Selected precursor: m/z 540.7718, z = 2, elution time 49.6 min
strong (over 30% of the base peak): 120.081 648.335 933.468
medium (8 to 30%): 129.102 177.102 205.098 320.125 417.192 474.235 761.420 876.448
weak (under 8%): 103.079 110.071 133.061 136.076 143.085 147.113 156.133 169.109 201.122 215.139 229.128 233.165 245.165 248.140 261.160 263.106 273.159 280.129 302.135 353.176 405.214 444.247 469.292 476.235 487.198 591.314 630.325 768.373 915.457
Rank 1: FGDLGFN(-nh3)SLK, 0.70 or anything else, 0.30
Precursor neutral mass: 1079.529 Da
Peak labels: 147.11 = y1, 444.25 = y4, 591.31 = y5, 648.34 = y6, 761.42 = y7, 876.45 = y8, 933.47 = y9, 205.10 = b2, 320.13 = b3, 129.10 = y1-H2O, 630.33 = y6-H2O, 915.46 = y9-H2O, 177.10 = a2, 201.12 = int SL, 120.08 = imm F

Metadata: The protease used was trypsin.